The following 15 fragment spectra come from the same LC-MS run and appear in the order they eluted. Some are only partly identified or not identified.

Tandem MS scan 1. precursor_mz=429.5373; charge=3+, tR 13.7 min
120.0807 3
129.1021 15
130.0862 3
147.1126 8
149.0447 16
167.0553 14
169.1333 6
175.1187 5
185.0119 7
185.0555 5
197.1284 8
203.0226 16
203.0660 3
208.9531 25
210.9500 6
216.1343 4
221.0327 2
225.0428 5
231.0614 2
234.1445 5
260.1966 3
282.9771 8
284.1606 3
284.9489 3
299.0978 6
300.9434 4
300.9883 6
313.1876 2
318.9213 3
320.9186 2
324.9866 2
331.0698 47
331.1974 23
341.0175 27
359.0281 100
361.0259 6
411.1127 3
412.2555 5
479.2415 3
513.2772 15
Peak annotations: 175.12 [y1]; 203.07 [a2]; 231.06 [b2]; 479.24 [y9^2]; 513.28 [y5]
Interpretation: DDVDNSKPGPSR (uncertain)

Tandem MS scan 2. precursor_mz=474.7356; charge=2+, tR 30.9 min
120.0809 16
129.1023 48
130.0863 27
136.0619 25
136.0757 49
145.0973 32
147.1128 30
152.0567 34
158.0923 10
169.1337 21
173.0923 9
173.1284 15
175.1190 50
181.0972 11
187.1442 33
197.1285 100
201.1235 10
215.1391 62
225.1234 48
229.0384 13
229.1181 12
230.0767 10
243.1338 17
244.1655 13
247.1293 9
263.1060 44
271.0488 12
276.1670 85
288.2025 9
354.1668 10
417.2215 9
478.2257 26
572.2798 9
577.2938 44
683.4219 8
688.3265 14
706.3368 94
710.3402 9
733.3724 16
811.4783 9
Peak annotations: 158.09 [y1-NH3]; 175.12 [y1]; 201.12 [internal-EV-CO]; 215.14 [a2]; 225.12 [b2-H2O]; 229.12 [internal-EV]; 243.13 [b2]; 276.17 [y2]; 354.17 [b3-H2O]; 478.23 [y4]; 577.29 [y5]; 688.33 [y6-H2O]; 706.34 [y6]
Interpretation: (ac)-SLEVSDTR (probable)

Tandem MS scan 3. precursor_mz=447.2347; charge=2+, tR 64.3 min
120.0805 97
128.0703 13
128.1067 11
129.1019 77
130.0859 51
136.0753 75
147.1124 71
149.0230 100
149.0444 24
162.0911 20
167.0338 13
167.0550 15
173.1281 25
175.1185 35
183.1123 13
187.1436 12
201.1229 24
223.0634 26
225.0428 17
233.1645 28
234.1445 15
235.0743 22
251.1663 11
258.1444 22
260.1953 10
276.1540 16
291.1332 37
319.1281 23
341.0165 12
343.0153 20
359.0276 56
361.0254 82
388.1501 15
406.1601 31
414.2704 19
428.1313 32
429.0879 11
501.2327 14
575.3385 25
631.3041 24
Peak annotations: 129.10 [y1-H2O]; 130.09 [y1-NH3]; 136.08 [immonium Y]; 147.11 [y1]; 162.09 [a1]; 258.14 [y2-H2O]; 276.15 [y2]; 291.13 [a2]; 319.13 [b2]; 388.15 [b3-H2O]; 406.16 [b3]; 501.23 [b4-H2O]; 575.34 [y5]
Interpretation: (+26)-YESLVEK (probable)

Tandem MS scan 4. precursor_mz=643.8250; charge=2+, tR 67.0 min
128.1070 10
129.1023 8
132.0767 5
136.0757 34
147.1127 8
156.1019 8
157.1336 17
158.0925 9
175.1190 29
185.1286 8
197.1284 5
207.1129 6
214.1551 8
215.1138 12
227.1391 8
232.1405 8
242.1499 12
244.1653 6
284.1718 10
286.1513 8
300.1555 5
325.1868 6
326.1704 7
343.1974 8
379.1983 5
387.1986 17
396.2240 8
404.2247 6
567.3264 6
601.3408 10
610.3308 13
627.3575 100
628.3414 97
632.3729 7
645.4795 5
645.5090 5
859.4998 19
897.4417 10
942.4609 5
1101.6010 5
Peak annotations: 128.11 [a1]; 129.10 [y1-H2O]; 136.08 [immonium Y]; 147.11 [y1]; 156.10 [b1]; 227.14 [b2]; 284.17 [y2]; 897.44 [y7]
Interpretation: (ac)-LAYNEEQIHK (uncertain)

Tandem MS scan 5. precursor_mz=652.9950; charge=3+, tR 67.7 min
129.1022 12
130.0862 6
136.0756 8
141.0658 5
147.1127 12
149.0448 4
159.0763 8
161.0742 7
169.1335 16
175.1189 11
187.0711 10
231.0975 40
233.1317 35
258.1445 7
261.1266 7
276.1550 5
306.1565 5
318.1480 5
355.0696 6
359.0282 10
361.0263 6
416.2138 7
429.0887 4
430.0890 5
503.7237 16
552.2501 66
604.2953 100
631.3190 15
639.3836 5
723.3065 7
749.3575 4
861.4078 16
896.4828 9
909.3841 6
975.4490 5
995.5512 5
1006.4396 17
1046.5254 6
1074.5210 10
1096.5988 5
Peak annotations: 129.10 [y1-H2O]; 130.09 [y1-NH3]; 147.11 [y1]; 258.14 [b2]; 503.72 [y8^2]; 552.25 [y9^2]; 1006.44 [y8]
Interpretation: KEQLLELPEQQEGHLK plus a calcium ion in place of two protons (+37.947 Da), site not determined (uncertain)

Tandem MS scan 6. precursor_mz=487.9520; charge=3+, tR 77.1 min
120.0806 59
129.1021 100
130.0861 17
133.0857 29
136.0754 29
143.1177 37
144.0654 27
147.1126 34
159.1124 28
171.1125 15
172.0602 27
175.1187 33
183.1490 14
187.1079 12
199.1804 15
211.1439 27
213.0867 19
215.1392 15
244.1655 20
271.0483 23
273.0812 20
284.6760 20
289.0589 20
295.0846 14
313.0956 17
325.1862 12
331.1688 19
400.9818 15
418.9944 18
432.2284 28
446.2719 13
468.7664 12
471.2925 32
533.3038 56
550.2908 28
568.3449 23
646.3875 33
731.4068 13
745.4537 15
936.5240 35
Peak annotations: 129.10 [y1-H2O]; 130.09 [y1-NH3]; 144.07 [a1]; 147.11 [y1]; 172.06 [b1]; 468.77 [y9^2]; 533.30 [b10^2]; 936.52 [y9]
Interpretation: (ac)-ELLKPNASVALHK (outside chance)

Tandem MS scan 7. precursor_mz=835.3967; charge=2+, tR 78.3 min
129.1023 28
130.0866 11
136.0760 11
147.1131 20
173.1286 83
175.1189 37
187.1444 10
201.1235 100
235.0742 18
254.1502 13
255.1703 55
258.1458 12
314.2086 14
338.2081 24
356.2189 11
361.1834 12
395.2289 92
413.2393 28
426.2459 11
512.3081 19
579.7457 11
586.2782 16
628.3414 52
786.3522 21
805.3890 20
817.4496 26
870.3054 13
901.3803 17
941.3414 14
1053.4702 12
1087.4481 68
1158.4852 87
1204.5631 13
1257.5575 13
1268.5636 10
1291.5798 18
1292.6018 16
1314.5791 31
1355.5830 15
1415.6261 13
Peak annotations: 129.10 [y1-H2O]; 130.09 [y1-NH3]; 147.11 [y1]; 201.12 [y2-NH3]; 255.17 [b2]; 258.15 [internal-TGV]; 338.21 [b3-H2O]; 356.22 [b3]; 395.23 [b4-H2O]; 413.24 [b4]; 426.25 [y4]; 512.31 [b5]; 579.75 [y11^2]; 586.28 [y5]; 786.35 [y7]; 901.38 [y8]; 1087.45 [y10]; 1158.49 [y11]; 1257.56 [y12]; 1314.58 [y13]; 1415.63 [y14]
Interpretation: (ac)-VLTGVAGEDAEC(cam)HAAK (probable)

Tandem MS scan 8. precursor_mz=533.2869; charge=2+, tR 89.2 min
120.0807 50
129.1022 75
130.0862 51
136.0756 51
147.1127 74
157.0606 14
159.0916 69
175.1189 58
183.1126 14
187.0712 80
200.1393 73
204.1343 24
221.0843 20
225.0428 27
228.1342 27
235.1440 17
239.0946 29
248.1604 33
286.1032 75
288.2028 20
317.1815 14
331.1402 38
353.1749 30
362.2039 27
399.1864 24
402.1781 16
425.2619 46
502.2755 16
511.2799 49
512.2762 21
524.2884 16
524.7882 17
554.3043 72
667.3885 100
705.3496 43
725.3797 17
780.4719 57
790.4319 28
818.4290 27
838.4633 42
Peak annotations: 157.06 [b2]; 175.12 [y1]; 286.10 [b3]; 288.20 [y2]; 399.19 [b4]; 425.26 [y3]; 512.28 [b5]; 554.30 [y4]; 667.39 [y5]; 780.47 [y6]
Interpretation: (ac)-GGELLEHIR (probable)

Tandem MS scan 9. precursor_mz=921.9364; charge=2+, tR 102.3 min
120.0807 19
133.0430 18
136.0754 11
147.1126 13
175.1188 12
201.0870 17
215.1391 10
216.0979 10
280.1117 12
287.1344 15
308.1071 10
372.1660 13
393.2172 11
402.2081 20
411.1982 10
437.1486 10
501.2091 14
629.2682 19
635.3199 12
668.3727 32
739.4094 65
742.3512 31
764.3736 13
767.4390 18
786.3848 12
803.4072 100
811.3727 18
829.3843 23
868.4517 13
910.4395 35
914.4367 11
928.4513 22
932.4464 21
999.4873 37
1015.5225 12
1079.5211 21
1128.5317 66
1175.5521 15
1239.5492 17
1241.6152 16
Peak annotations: 133.04 [immonium C(cam)]; 175.12 [y1]; 668.37 [y6]; 767.44 [y7]
Interpretation: QLC(cam)EDW(ox)EVVPEPVAR (outside chance)

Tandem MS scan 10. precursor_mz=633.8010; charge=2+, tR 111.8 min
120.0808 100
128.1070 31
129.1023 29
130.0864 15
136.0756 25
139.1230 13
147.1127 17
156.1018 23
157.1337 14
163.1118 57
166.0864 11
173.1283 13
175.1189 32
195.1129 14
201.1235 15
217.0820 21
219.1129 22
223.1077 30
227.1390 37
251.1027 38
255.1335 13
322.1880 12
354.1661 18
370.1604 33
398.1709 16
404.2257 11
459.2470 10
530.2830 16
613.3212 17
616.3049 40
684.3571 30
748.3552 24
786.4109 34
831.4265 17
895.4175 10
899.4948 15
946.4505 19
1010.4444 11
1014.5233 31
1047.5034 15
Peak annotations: 120.08 [immonium F]; 128.11 [a1]; 156.10 [b1]; 175.12 [y1]; 322.19 [y2]; 354.17 [b3-H2O]; 459.25 [y3]; 530.28 [y4]; 613.32 [y5-CH4SO]; 684.36 [y6-CH4SO]; 748.36 [y6]; 831.43 [y7-CH4SO]; 895.42 [y7]; 946.45 [y8-CH4SO]; 1010.44 [y8]; 1047.50 [y9-CH4SO]
Interpretation: (ac)-LTDFAM(ox)AHFR (probable)

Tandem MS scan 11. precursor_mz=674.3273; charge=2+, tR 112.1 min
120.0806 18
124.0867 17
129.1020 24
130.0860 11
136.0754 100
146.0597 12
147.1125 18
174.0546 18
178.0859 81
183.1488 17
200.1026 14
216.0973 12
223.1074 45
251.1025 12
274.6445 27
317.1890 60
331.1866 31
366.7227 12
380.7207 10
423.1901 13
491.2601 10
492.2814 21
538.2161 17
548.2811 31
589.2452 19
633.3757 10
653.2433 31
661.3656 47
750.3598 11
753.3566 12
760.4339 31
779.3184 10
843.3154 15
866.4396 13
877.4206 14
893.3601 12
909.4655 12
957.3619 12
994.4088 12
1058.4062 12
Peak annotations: 120.08 [immonium F]; 129.10 [y1-H2O]; 130.09 [y1-NH3]; 136.08 [immonium Y]; 147.11 [y1]; 223.11 [a2]; 251.10 [b2]; 492.28 [y4]
Interpretation: SYESELFPTFK (uncertain)

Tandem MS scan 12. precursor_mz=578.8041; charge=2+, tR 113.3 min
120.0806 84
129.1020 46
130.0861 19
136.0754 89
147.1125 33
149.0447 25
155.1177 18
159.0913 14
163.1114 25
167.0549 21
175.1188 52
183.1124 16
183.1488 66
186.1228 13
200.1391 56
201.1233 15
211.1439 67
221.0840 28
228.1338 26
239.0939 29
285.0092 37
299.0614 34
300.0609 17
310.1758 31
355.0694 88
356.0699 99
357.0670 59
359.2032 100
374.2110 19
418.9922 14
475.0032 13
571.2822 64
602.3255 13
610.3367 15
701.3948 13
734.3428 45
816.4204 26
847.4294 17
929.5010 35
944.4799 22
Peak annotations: 136.08 [immonium Y]; 175.12 [y1]; 310.18 [b3]; 359.20 [y3]; 571.28 [y5]; 734.34 [y6]; 847.43 [y7]; 944.48 [y8]
Interpretation: (ac)-GLPLYPDPSR (probable)

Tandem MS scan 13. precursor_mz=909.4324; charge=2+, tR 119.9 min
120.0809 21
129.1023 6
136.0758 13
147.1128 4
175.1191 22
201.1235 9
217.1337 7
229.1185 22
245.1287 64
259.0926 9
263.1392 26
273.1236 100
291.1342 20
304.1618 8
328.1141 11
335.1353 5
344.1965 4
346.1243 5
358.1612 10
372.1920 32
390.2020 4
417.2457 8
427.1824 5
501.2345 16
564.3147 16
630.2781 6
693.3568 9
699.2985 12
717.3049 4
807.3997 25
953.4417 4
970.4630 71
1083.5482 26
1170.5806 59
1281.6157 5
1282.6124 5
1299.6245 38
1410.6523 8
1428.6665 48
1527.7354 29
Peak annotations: 120.08 [immonium F]; 136.08 [immonium Y]; 175.12 [y1]; 201.12 [internal-SI]; 229.12 [internal-VE]; 259.09 [internal-EE]; 263.14 [a2]; 273.12 [b2-H2O]; 291.13 [b2]; 304.16 [y2]; 328.11 [internal-EES-H2O]; 346.12 [internal-EES]; 358.16 [internal-VEE]; 372.19 [b3-H2O]; 390.20 [b3]; 417.25 [y3]; 501.23 [b4-H2O]; 564.31 [y4]; 630.28 [b5-H2O]; 693.36 [y5]; 717.30 [b6-H2O]; 807.40 [y6]; 953.44 [y7-NH3]; 970.46 [y7]; 1083.55 [y8]; 1170.58 [y9]; 1281.62 [y10-H2O]; 1282.61 [y10-H2O isotope]; 1299.62 [y10]; 1410.65 [y11-H2O]; 1428.67 [y11]; 1527.74 [y12]
Interpretation: (ac)-TFVEESIYNEFLER (uncertain)

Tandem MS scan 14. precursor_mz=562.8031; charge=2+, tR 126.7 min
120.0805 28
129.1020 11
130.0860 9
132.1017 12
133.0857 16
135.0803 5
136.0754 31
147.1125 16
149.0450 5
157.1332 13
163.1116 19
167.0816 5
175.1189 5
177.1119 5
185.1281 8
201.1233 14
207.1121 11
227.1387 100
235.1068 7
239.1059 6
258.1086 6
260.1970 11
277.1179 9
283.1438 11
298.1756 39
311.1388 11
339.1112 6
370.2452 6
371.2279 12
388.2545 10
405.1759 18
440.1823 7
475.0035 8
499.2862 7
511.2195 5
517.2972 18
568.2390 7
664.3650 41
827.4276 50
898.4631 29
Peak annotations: 120.08 [immonium F]; 129.10 [y1-H2O]; 130.09 [y1-NH3]; 136.08 [immonium Y]; 147.11 [y1]; 157.13 [internal-LA-CO]; 185.13 [internal-LA]; 207.11 [internal-AY-CO]; 227.14 [b2]; 235.11 [internal-AY]; 258.11 [internal-EQ]; 260.20 [y2]; 277.12 [internal-FE]; 283.14 [internal-YF-CO]; 298.18 [b3]; 311.14 [internal-YF]; 370.25 [y3-H2O]; 371.23 [y3-NH3]; 388.25 [y3]; 405.18 [internal-FEQ]; 440.18 [internal-YFE]; 499.29 [y4-H2O]; 511.22 [internal-AYFE]; 517.30 [y4]; 568.24 [internal-YFEQ]; 664.37 [y5]; 827.43 [y6]; 898.46 [y7]
Interpretation: (ac)-ALAYFEQLK (probable)

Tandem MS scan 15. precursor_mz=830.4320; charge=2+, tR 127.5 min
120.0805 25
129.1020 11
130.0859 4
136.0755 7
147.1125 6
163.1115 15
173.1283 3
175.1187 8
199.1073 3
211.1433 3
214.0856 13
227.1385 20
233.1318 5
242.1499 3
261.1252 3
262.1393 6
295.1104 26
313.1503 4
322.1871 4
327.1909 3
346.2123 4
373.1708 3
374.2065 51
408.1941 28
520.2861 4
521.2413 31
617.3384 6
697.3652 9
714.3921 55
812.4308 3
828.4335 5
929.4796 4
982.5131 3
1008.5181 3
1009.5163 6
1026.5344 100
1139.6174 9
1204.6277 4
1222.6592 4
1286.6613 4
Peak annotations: 120.08 [immonium F]; 175.12 [y1]; 199.11 [internal-PT]; 211.14 [internal-IP]; 227.14 [b2]; 233.13 [internal-M(ox)I-CO]; 261.13 [internal-M(ox)I]; 295.11 [internal-FM(ox)]; 313.15 [internal-PTN]; 322.19 [y2]; 346.21 [a3]; 374.21 [b3]; 408.19 [internal-IFM(ox)]; 520.29 [y4]; 521.24 [b4]; 617.34 [y5]; 697.37 [y6-NH3]; 714.39 [y6]; 828.43 [y7]; 929.48 [y8]; 1008.52 [y9-H2O]; 1009.52 [y9-NH3]; 1026.53 [y9]; 1139.62 [y10]; 1222.66 [y11-CH4SO]; 1286.66 [y11]
Interpretation: (ac)-AIFM(ox)IPTNPPPTFR (probable)

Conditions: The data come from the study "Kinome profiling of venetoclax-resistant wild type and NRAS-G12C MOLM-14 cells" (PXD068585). Taxonomy: Homo sapiens. Cell lysates (1 mg protein) enriched on multiplexed kinase inhibitor beads, eluted, reduced/alkylated, trypsin digested, C18 desalted; 120-min C18 nanoLC gradient, Orbitrap DDA (HCD, 20 dependent scans). Recorded for this sample: strain: MOLM-14; material: cells; genotype: NRAS G12C; extract: multiplexed kinase inhibitor bead enrichment. The digestion used trypsin. Peptides were fragmented with HCD and the spectra were recorded on Q Exactive HF.